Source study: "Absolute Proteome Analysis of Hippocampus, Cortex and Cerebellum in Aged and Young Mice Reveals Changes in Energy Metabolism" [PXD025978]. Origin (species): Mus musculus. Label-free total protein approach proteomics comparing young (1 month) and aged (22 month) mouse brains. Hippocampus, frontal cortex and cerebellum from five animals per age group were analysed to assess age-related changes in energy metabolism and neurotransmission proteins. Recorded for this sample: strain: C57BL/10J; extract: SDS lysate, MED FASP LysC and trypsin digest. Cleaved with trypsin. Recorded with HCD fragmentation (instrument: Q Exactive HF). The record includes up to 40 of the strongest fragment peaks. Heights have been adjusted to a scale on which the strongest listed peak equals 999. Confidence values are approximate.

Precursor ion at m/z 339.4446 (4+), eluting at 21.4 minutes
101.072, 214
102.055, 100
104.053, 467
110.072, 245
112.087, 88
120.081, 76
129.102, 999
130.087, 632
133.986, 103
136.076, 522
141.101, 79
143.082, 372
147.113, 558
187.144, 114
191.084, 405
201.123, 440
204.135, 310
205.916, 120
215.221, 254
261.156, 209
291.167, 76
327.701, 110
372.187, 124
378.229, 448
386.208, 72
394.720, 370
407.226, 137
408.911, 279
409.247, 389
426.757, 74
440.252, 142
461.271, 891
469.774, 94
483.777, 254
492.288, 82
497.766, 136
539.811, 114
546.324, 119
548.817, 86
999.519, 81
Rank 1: TIRIRDPNQGGK, probability 0.99
Elemental formula: C56H99N21O18 | Monoisotopic mass: 1353.7477 Da | Explained intensity: 39% | Backbone bonds with an ion: 6 of 11 | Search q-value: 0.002 | Stretches of unproven order: T1-D6
Labelled peaks:
101.072, 214 = immonium Q
102.055, 100 = unassigned
104.053, 467 = unassigned
110.072, 245 = unassigned
112.087, 88 = immonium R-NH3
120.081, 76 = unassigned
129.102, 999 = y1-H2O+
130.087, 632 = y1-NH3+
133.986, 103 = unassigned
136.076, 522 = unassigned
141.101, 79 = unassigned
143.082, 372 = unassigned
147.113, 558 = y1+
187.144, 114 = a2+
191.084, 405 = unassigned
201.123, 440 = unassigned
204.135, 310 = y2+
205.916, 120 = unassigned
215.221, 254 = unassigned
261.156, 209 = y3+
291.167, 76 = unassigned
327.701, 110 = unassigned
372.187, 124 = y4-NH3+
378.229, 448 = b6++
386.208, 72 = unassigned
394.720, 370 = unassigned
407.226, 137 = unassigned
408.911, 279 = unassigned
409.247, 389 = unassigned
426.757, 74 = b7++
440.252, 142 = unassigned
461.271, 891 = unassigned
469.774, 94 = unassigned
483.777, 254 = b8++
492.288, 82 = unassigned
497.766, 136 = unassigned
539.811, 114 = unassigned
546.324, 119 = unassigned
548.817, 86 = unassigned
999.519, 81 = unassigned